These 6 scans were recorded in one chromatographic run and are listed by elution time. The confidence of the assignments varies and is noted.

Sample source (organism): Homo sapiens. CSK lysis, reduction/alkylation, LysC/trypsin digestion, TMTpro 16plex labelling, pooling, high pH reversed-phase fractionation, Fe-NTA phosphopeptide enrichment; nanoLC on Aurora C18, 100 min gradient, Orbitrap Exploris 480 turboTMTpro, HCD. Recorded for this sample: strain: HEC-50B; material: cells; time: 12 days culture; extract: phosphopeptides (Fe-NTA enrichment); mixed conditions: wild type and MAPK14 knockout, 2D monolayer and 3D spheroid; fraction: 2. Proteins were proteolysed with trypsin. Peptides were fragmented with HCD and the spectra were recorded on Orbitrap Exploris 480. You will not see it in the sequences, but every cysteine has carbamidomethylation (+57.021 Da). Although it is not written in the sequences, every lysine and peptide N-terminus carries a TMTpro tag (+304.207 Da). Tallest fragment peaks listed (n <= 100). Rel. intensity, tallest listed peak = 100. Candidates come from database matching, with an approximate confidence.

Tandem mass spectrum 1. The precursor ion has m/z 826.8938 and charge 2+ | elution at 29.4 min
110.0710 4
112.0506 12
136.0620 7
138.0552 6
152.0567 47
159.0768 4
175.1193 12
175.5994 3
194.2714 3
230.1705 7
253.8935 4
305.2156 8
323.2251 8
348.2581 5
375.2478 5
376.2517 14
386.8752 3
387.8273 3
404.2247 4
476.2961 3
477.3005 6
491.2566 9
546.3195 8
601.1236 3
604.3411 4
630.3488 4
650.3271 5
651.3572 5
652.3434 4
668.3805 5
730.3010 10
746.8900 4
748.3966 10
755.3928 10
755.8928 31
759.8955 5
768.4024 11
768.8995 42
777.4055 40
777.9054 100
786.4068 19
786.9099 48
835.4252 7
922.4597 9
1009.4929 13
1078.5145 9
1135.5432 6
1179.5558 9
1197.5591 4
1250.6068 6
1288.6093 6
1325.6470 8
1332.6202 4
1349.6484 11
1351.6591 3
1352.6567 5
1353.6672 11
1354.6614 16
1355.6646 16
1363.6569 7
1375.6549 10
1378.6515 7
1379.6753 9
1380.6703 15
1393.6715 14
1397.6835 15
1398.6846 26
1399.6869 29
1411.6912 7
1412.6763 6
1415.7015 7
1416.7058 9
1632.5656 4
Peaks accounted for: 175.12: y1 +R, 404.22: y4 +ATG, 491.26: y5 +S, 604.34: y6 +L, 748.40: y8 +GS, 835.43: y9 +S, 922.46: y10 +S, 1009.49: y11 +S, 376.25: b1 +A, 477.30: b2 +T, 1078.51: y12-H3PO4, 1179.56: y13-H3PO4, 546.32: b3-H3PO4, 348.26: a1, 777.91: precursor-H3PO4++, 305.22: intact tag
Candidates:
#1 ATS(ph)SSSGSLSATGR (98%)
Molecular formula: C56[13C]7H111N18[15N]2O29P
Theoretical neutral mass: 1651.7739 Da

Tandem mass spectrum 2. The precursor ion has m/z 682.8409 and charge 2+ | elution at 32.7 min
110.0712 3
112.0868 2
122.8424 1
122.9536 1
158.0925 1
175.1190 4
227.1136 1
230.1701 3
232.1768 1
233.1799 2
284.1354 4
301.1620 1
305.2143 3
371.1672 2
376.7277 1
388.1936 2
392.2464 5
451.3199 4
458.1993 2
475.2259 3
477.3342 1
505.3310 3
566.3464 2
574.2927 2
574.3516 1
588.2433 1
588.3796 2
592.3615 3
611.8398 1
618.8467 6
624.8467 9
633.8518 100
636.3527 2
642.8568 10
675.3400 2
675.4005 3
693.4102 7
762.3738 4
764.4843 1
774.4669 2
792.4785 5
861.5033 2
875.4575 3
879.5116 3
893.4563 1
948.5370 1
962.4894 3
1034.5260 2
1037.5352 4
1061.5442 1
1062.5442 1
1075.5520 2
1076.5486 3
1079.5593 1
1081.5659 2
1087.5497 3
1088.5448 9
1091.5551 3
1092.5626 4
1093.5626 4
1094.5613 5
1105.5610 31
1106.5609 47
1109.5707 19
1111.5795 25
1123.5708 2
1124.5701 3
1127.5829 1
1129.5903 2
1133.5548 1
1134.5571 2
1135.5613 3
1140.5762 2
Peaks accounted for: 175.12: y1 +R, 392.25: b1 +S, 505.33: b2 +I, 592.36: b3 +S, 693.41: b4 +T, 792.48: b5 +V, 879.51: b6 +S, 158.09: y1-NH3, 301.16: y3-H3PO4, 388.19: y4-H3PO4, 475.23: y5-H3PO4, 574.29: y6-H3PO4, 675.34: y7-H3PO4, 762.37: y8-H3PO4, 875.46: y9-H3PO4, 574.35: b3-H2O, 675.40: b4-H2O, 774.47: b5-H2O, 861.50: b6-H2O, 948.54: b7-H2O, 477.33: a2, 764.48: a5, 633.85: precursor-H3PO4++, 112.09: immonium R-NH3, 305.21: intact tag
Candidates:
#1 SISTVSSGS(ph)R (60%)
#2 SISTVSS(ph)GSR (35%)

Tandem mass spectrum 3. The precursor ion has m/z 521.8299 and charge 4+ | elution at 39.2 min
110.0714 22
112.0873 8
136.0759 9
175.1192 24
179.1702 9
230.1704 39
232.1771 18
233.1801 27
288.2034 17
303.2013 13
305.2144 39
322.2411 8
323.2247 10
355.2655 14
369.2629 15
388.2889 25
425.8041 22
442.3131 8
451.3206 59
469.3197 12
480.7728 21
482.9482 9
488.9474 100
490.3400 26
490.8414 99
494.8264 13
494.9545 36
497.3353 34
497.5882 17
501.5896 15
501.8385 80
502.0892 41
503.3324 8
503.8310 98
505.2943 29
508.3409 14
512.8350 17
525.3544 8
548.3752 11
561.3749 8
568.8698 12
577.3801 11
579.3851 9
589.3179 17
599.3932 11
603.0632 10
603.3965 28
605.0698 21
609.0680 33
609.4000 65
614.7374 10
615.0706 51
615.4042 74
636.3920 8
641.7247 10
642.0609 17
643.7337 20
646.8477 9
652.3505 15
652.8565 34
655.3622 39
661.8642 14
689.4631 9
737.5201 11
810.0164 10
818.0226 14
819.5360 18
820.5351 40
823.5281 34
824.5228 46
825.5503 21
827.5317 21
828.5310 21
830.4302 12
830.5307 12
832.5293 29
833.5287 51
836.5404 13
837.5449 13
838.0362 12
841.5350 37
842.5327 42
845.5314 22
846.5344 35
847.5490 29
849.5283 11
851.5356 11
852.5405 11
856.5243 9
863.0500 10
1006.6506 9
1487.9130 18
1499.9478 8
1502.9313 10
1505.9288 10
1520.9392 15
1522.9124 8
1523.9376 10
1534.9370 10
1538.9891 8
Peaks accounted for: 451.32: y1 +K, 442.31: y2++ +K, 490.84: y3++ +P, 737.52: b1 +K, 369.26: b1++, 425.80: b2++ +I, 469.32: b3++ +S, 525.35: y4-H3PO4++, 568.87: y5-H3PO4++, 1006.65: b4-H3PO4, 503.83: b4-H3PO4++, 497.34: precursor-H3PO4++++, 305.21: intact tag, 497.59: precursor-H3PO4++++ isotope
Candidates:
#1 KISS(ph)PKK (98%)
Molecular formula: C67[13C]28H167N14[15N]8O25P
Theoretical neutral mass: 2083.2913 Da

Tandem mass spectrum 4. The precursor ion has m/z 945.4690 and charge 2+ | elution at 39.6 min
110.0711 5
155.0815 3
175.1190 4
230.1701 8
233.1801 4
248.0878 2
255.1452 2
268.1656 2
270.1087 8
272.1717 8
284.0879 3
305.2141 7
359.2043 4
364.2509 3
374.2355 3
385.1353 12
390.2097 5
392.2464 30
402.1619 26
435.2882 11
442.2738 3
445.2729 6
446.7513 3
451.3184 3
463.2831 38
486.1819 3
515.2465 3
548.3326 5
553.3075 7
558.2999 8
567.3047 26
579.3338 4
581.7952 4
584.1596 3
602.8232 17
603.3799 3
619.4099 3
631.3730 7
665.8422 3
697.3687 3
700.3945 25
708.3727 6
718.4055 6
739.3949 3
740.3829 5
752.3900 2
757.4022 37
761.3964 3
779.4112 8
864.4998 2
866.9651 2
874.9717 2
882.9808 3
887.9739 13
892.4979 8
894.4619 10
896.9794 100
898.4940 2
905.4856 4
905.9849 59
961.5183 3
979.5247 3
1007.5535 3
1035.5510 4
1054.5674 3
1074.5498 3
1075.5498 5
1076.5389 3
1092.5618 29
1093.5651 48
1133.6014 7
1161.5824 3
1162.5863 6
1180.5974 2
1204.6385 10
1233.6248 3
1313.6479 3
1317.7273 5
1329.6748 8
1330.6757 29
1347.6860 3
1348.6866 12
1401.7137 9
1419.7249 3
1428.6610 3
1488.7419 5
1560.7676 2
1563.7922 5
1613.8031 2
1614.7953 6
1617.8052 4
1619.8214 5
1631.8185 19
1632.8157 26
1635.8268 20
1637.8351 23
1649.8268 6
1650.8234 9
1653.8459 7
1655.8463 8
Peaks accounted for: 175.12: y1 +R, 272.17: y2 +P, 359.20: y3 +S, 757.40: y7, 894.46: y8 +H, 1092.56: y10 +PT, 392.25: b1 +S, 463.28: b2 +A, 631.37: b4 +PA, 255.15: y2-NH3, 739.39: y7-H2O, 740.38: y7-NH3, 1074.55: y10-H2O, 1161.58: y11-H3PO4, 1329.67: y13-H3PO4, 445.27: b2-H2O, 700.39: b5-H3PO4, 898.49: b7-H3PO4, 1035.55: b8-H3PO4, 364.25: a1, 435.29: a2, 603.38: a4, 268.17: int. PGL, 110.07: immonium H, 305.21: intact tag
Candidates:
#1 SAPAS(ph)PTHPGLMSPR (95%)
Molecular formula: C72[13C]7H130N21[15N]2O26PS
Theoretical neutral mass: 1888.9191 Da

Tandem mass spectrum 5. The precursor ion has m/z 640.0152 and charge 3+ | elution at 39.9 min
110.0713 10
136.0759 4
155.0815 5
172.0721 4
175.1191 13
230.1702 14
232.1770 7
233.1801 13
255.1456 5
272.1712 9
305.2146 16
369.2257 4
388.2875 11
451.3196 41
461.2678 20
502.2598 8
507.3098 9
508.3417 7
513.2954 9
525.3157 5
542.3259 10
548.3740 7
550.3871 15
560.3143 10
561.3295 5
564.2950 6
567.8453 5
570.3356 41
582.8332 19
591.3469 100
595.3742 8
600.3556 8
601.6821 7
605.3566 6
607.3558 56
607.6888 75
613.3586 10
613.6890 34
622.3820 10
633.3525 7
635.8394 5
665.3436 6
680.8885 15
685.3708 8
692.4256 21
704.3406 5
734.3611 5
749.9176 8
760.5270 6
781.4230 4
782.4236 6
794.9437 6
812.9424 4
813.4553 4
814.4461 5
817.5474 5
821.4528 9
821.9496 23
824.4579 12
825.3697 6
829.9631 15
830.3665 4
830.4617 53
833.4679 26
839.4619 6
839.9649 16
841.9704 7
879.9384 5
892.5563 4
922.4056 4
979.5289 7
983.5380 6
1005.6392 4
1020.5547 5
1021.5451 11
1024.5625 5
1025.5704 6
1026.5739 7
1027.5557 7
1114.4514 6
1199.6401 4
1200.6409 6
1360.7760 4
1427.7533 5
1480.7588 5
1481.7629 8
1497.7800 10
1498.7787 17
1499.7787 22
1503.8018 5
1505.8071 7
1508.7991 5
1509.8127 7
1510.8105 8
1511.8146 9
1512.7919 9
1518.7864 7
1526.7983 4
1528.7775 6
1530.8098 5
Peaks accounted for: 451.32: y1 +K, 550.39: y2 +V, 760.53: y4 +PI, 817.55: y5 +G, 1499.78: y10, 734.36: b10++, 1481.76: y10-H2O, 502.26: b6-H3PO4++, 635.84: b9-H3PO4++, 685.37: b10-H3PO4++, 607.36: precursor-H3PO4+++, 305.21: intact tag, 607.69: precursor-H3PO4+++ isotope
Candidates:
#1 NES(ph)RTEGPIVK (70%)
#2 NESRT(ph)EGPIVK (25%)

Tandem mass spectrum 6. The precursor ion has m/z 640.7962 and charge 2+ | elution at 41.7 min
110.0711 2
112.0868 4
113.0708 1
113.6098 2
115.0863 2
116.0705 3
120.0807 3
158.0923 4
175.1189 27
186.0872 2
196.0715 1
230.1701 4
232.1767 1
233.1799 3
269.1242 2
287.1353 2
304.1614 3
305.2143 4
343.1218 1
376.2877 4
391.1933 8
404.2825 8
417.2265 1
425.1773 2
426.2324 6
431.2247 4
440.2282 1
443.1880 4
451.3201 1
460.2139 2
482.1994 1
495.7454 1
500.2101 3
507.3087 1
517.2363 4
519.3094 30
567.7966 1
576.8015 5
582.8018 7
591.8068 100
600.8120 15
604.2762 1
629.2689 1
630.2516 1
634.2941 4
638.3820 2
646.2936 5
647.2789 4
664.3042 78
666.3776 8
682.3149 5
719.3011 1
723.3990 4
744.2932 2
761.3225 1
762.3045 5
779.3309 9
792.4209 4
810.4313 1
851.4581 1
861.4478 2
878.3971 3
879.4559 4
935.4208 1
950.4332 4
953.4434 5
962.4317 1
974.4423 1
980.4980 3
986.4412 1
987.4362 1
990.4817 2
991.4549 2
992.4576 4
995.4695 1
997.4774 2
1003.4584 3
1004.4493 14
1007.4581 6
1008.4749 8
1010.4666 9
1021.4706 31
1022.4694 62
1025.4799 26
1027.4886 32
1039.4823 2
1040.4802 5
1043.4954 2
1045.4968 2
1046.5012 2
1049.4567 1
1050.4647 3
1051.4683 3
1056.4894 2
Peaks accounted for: 175.12: y1 +R, 304.16: y2 +E, 391.19: y3 +S, 404.28: b1 +V, 519.31: b2 +D, 666.38: b3 +F, 723.40: b4 +G, 158.09: y1-NH3, 287.14: y2-NH3, 460.21: y4-H3PO4, 517.24: y5-H3PO4, 664.30: y6-H3PO4, 779.33: y7-H3PO4, 792.42: b5-H3PO4, 879.46: b6-H3PO4, 376.29: a1, 638.38: a3, 591.81: precursor-H3PO4++, 112.09: immonium R-NH3, 120.08: immonium F, 305.21: intact tag
Candidates:
#1 VDFGS(ph)SER (90%)
#2 VDFGSS(ph)ER (10%)
Molecular formula: C45[13C]7H83N12[15N]2O21P
Theoretical neutral mass: 1279.5770 Da